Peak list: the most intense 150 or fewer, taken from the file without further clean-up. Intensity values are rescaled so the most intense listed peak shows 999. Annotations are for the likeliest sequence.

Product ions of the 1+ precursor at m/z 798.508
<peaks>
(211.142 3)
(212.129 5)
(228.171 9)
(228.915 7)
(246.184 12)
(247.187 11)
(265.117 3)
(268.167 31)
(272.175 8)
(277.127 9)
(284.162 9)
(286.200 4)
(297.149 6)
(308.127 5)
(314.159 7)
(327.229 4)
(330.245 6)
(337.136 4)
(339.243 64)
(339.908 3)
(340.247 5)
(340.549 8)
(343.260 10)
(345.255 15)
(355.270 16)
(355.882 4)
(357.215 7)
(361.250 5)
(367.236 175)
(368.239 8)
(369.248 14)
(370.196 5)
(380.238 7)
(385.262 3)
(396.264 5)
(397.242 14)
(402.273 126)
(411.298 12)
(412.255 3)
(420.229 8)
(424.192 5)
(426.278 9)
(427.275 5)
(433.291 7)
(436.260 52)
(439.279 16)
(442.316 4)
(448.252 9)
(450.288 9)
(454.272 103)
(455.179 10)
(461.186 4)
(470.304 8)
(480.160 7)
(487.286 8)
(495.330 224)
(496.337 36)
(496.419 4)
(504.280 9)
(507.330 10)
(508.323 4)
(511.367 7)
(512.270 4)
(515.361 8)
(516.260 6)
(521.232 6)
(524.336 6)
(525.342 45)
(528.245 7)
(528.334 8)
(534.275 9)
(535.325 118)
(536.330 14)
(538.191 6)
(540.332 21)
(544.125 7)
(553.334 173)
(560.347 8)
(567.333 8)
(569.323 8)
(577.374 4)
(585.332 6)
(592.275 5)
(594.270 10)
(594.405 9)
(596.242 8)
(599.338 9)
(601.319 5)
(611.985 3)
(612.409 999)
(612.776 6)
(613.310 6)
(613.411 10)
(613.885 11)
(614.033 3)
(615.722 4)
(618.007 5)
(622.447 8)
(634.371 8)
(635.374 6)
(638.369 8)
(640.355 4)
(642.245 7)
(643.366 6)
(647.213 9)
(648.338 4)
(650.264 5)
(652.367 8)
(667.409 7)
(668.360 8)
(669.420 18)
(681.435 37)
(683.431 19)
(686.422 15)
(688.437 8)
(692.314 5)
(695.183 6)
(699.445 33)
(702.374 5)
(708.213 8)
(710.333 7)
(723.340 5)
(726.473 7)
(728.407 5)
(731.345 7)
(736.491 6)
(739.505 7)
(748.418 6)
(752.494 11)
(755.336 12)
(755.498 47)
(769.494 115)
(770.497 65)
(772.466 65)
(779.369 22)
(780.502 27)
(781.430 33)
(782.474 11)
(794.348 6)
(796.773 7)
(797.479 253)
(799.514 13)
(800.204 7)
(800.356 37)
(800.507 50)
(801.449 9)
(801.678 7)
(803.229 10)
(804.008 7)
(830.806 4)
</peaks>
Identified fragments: 246.184 [y(2)+], 345.255 [y(3)+], 402.273 [y(4)+], 515.361 [y(5)+], 612.409 [y(6)+], 284.162 [b(3)+], 397.242 [b(4)+], 454.272 [b(5)+], 553.334 [b(6)+], 681.435 [b(7)+], 228.171 [y(2)-H2O+], 436.260 [b(5)-H2O+], 535.325 [b(6)-H2O+], 369.248 [a(4)+], 426.278 [a(5)+], 525.342 [a(6)+], 780.502 [p-H2O+], 211.142 [internal-PL], 268.167 [internal-PLG], 367.236 [internal-VPLG], 495.330 [internal-PLGVK], 368.239 [internal-VPLG 13C], 427.275 [a(5)+ 13C], 496.337 [internal-PLGVK 13C], 536.330 [b(6)-H2O+ 13C], 613.411 [y(6)+ 13C]
Leading candidate: SVPLGVKV
Confidence: 99%
Modified residues: none
Chemical formula: C37H67N9O10
Monoisotopic mass: 797.5011 Da
Explained intensity: 59%
Protein's organism: Homo sapiens
Neutral mass: 797.501 Da

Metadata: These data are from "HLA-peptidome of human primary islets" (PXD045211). The sample originates from Homo sapiens. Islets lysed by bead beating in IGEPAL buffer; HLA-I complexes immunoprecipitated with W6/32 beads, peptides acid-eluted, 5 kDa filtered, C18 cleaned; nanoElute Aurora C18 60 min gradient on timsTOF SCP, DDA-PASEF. The sample: material: pancreatic islets; clinical group: non-diabetic donor; treatment: none (untreated); extract: HLA class I-bound peptides (W6/32 immunoprecipitation). The samples were not digested with a protease. Note that the instrument was timsTOF SCP.